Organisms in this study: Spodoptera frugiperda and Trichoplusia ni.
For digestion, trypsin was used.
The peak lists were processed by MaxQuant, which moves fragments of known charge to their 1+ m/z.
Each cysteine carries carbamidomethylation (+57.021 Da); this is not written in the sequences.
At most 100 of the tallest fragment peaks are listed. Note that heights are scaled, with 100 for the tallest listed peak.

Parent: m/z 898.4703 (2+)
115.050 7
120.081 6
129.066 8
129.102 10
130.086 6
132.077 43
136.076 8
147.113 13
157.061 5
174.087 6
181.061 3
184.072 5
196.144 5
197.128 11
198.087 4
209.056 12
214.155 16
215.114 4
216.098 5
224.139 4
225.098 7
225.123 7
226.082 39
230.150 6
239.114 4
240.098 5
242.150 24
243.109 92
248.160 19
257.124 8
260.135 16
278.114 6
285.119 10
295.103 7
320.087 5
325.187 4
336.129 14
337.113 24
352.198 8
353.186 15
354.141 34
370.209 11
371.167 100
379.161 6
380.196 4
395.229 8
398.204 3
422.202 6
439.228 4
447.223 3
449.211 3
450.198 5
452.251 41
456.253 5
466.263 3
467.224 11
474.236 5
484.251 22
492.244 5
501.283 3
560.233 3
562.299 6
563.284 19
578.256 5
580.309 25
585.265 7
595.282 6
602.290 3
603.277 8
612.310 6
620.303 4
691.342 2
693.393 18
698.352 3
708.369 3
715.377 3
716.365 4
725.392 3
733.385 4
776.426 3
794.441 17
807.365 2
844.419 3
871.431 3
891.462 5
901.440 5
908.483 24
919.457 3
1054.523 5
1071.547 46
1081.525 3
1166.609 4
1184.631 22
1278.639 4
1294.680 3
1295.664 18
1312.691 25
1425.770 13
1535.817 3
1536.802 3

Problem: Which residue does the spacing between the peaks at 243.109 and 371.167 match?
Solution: Delta = 128.058; match: glutamine (Q) (residue mass 128.059).

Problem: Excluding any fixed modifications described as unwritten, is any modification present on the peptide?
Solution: No modifications to list.

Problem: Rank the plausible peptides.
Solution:
1. NQQIQIYNTLQGFTK, 99%

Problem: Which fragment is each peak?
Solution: 147.113: y1, 248.160: y2, 395.229: y3, 452.251: y4, 580.309: y5, 693.393: y6, 794.441: y7, 908.483: y8, 1071.547: y9, 1184.631: y10, 1312.691: y11, 1425.770: y12, 243.109: b2, 371.167: b3, 484.251: b4, 612.310: b5, 725.392: b6, 129.102: y1-18, 130.086: y1-17, 230.150: y2-18, 562.299: y5-18, 563.284: y5-17, 776.426: y7-18, 891.462: y8-17, 1054.523: y9-17, 1294.680: y11-18, 1295.664: y11-17, 1535.817: y13-18, 1536.802: y13-17, 225.098: b2-18, 226.082: b2-17, 354.141: b3-17, 467.224: b4-17, 595.282: b5-17, 708.369: b6-17, 871.431: b7-17, 215.114: a2, 456.253: a4, 198.087: internal NT-18, 214.155: internal QI-28, 216.098: internal NT, 242.150: internal QI, 257.124: internal QQ, 278.114: internal YN, 370.209: internal QQI, 379.161: internal YNT, 492.244: internal IYNT, 120.081: imm. F, 136.076: imm. Y